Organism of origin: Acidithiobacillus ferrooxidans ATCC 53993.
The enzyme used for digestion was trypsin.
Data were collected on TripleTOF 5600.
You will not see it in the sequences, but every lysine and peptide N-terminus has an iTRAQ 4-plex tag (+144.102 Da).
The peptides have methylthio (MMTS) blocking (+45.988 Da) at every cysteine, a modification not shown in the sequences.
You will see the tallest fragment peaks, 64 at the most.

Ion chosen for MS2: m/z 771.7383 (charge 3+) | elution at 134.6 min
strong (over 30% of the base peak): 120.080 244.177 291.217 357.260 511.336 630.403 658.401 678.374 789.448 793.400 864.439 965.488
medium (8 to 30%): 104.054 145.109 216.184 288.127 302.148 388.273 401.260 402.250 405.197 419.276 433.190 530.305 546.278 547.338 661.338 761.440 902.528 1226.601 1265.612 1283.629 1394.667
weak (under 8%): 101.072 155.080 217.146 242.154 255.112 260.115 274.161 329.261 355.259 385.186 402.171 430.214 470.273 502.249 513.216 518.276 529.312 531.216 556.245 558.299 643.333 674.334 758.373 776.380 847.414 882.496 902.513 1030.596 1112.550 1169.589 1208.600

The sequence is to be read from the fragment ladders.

Precursor m/z 771.7383 at 3+ works out to 2312.193 Da neutral mass.

y ions read from the C-terminal end; the starting point is water plus a proton (19.018):
y1 291.217: +272.199 = K(+144.10)
y2 419.276: +128.059 = Q
y3 547.338: +128.062 = Q
y4 678.374: +131.036 = M
y5 793.400: +115.026 = D
y6 864.439: +71.039 = A
y7 965.488: +101.049 = T
y8 1112.550: +147.062 = F
y9 1169.589: +57.039 = G
y10 1226.601: +57.012 = G
y11 1283.629: +57.028 = G
Subtracting the last y ion from MH+: 1029.57 = an open gap

b ladder (N-terminus first), start = proton (1.007):
b1 244.177: +243.170 = V with the terminal +144.10
b2 357.260: +113.083 = L/I
b4 511.336: +154.076 = a gap, perhaps G + P
b5 658.401: +147.065 = F
b6 789.448: +131.047 = M
b7 902.528: +113.080 = L/I
b8 1030.596: +128.068 = Q

From these steps alone: VL<154.076>FMLQGGGFTADMQQK. Read L as L or I.

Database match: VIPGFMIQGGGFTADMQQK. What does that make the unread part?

154.076: PG, 154.074 by calculation
The peptide's calculated mass is 2312.190 Da.

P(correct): 0.99
Peak identities:
imm Q 101.072
imm M 104.054
imm F 120.080
cleaved tag 145.109
PG internal 155.080
a1 216.184
b1 244.177
y1 291.217
a2 329.261
b2 357.260
y2-NH3 402.250
y2 419.276
MIQG internal 430.214
PGFM internal 433.190
b4 511.336
y3-NH3 530.305
PGFMI internal 546.278
y3 547.338
b5 658.401
y4-NH3 661.338
PGFMIQ internal 674.334
y4 678.374
y5-NH3 776.380
b6 789.448
y5 793.400
y6-NH3 847.414
y6 864.439
b7 902.528
y7 965.488
b8 1030.596
y8 1112.550
y9 1169.589
y10-H2O 1208.600
y10 1226.601
y11-H2O 1265.612
y11 1283.629
y12-NH3 1394.667